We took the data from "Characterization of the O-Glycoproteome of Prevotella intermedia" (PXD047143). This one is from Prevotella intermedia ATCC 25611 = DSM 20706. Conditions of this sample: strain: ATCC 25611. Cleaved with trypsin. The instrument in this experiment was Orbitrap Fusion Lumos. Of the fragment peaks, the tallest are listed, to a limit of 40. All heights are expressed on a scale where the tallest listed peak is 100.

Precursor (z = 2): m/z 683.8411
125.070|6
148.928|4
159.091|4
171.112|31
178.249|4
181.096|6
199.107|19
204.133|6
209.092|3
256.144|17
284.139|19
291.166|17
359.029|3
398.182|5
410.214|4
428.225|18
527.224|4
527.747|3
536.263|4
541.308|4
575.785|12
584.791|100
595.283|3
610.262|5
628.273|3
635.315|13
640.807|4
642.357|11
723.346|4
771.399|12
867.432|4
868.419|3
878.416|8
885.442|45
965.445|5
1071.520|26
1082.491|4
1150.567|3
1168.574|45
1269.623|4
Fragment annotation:
m/z 204.133: y2 +GK
m/z 291.166: y3 +S
m/z 428.225: y4 +H
m/z 541.308: y5 +I
m/z 642.357: y6 +T
m/z 771.399: y7 +E
m/z 885.442: y8 +N
m/z 1071.520: y9 +W
m/z 536.263: y9(2+)
m/z 1168.574: y10 +P
m/z 584.791: y10(2+)
m/z 1269.623: y11 +T
m/z 635.315: y11(2+)
m/z 199.107: b2 +PT
m/z 410.214: y4-H2O
m/z 867.432: y8-H2O
m/z 868.419: y8-NH3
m/z 527.747: y9-NH3(2+)
m/z 1150.567: y10-H2O
m/z 575.785: y10-H2O(2+)
m/z 181.096: b2-H2O
m/z 171.112: a2
m/z 256.144: int PW-CO
m/z 284.139: int PW
m/z 398.182: int PWN
m/z 527.224: int PWNE
m/z 628.273: int PWNET
m/z 159.091: imm. W
What it could be:
* PTPWNETIHSGK: 99%
Elemental formula: C61H91N17O19
Error: -0.0 ppm
Share of listed intensity explained: 90%
Peptide ends: one end was not made by the enzyme
Order not shown by the fragments: G11-K12